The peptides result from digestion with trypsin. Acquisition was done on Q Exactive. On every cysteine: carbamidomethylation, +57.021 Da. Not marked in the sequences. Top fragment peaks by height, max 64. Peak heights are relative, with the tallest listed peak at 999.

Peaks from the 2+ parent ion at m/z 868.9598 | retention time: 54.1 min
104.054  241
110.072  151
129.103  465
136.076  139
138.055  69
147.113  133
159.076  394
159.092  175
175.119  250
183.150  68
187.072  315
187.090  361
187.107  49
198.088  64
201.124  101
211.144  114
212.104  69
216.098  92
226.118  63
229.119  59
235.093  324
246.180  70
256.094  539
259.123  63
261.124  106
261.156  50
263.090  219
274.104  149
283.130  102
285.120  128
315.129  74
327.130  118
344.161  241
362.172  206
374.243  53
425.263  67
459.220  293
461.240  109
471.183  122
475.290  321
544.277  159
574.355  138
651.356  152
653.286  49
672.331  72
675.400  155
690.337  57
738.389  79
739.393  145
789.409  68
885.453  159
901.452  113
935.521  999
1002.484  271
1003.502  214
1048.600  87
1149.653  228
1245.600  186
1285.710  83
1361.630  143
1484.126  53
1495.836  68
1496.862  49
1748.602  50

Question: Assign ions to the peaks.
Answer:
ion	m/z
y8+	935.521
b3-H2O+	256.094
y1-H2O+	129.103
a2+	159.076
y4+	475.290
b2+	187.072
PYT-H2O internal	344.161
y10+	1149.653
PYT internal	362.172
y6+	675.400
b3+	274.104
Imm-Y	136.076
y5+	574.355
y1+	147.113
b6-H2O+	471.183
b4-H2O+	327.130
PYTV internal	461.240
SAG internal	216.098
y9+	1048.600
y2+	246.180
SAG-H2O internal	198.088
y3+	374.243

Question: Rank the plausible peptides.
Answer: DASAGSVTLPYTVTQVK - near certain
Probably co-isolated: MMIDGWTYSPEHLR (2+, m/z 868.40): y1+ 175.119, b2+ 263.090, y3+ 425.263, y5+ 651.356, y6+ 738.389, y7+ 901.452, y10+ 1245.600